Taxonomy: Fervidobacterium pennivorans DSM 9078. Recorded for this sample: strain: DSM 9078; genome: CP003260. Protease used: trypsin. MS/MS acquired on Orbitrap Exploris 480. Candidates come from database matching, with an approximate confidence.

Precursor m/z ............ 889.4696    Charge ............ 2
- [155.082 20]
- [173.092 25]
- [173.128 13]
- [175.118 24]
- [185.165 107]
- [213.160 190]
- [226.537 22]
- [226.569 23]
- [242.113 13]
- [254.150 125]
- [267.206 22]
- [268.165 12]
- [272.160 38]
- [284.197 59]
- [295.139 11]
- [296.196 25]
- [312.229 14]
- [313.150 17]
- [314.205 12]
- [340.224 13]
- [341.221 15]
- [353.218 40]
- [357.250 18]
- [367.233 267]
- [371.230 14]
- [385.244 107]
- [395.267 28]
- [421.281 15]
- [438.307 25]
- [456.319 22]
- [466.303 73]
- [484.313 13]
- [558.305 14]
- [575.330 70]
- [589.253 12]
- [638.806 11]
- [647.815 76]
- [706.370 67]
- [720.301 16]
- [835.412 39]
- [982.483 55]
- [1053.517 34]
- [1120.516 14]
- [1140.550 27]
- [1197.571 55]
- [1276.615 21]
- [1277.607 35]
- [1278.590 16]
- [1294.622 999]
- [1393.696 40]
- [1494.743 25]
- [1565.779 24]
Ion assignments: [(175.118, "y1 +R"), (575.330, "y5"), (706.370, "y6 +M"), (835.412, "y7 +E"), (982.483, "y8 +F"), (1053.517, "y9 +A"), (1140.550, "y10 +S"), (1197.571, "y11 +G"), (1294.622, "y12 +P"), (647.815, "y12²⁺"), (1393.696, "y13 +V"), (1494.743, "y14 +T"), (1565.779, "y15 +A"), (213.160, "b2 +LV"), (284.197, "b3 +A"), (385.244, "b4 +T"), (484.313, "b5 +V"), (558.305, "y5-NH3"), (1276.615, "y12-H2O"), (1277.607, "y12-NH3"), (638.806, "y12-H2O²⁺"), (367.233, "b4-H2O"), (466.303, "b5-H2O"), (185.165, "a2"), (357.250, "a4"), (456.319, "a5"), (155.082, "internal-PG"), (173.092, "internal-AT"), (242.113, "internal-PGS"), (254.150, "internal-VPG"), (272.160, "internal-VAT"), (313.150, "internal-PGSA"), (371.230, "internal-VATV")]
Sequence: LVATVPGSAFEMPGFVR
Confidence: 0.99
Formula: C82H128N20O22S | Monoisotopic mass: 1776.9233 Da | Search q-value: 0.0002 | Protein match: Aspartate/tyrosine/aromatic aminotransferase (Ferpe_1083, H9UCE5) | Order not shown by the fragments: L1-V2, P13-V16